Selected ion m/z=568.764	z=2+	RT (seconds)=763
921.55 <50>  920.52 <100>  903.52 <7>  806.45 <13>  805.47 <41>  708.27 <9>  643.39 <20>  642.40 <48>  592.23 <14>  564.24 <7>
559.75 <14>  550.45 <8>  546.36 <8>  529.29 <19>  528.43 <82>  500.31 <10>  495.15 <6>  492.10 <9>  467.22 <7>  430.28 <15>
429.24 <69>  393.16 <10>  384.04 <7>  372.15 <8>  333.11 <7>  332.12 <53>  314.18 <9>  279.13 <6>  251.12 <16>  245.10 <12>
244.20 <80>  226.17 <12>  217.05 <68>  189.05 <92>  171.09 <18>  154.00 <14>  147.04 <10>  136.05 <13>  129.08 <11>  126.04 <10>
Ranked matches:
1) SEDYNVGQPK - 0.99
Modifications: none; Formula: C48H73N13O19; Bonds covered: 8 of 9; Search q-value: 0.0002; From protein: DNA mismatch repair protein MutL (mutL, B8I2Q4); Residues: 415-424; Taxon: Ruminiclostridium cellulolyticum
Fragment assignments:
147.04  y1
244.20  y2
372.15  y3
429.24  y4
528.43  y5
642.40  y6
805.47  y7
920.52  y8
217.05  b2
332.12  b3
495.15  b4
708.27  b6
129.08  y1-H2O
226.17  y2-H2O
903.52  y8-NH3
314.18  b3-H2O
592.23  b5-NH3
189.05  a2
467.22  a4
559.75  precursor-H2O^2
136.05  imm(Y)
430.28  y4+i
529.29  y5+i
643.39  y6+i
806.45  y7+i
921.55  y8+i

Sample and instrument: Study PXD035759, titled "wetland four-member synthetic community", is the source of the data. Experimental condition: organism: Ruminiclostridium cellulolyticum + Desulfovibrio vulgaris + Methanospirillum hungatei + Methanosaeta concilii; strain: H10 + Hildenborough + JF-1 + GP6; material: cells (quad-culture cell pellet); medium: modified VM medium with 10 g/L cellulose. The protease here was trypsin. Instrument = LTQ Orbitrap Elite; fragmentation = HCD. MS2 resolution: low (0.5 m/z tolerance).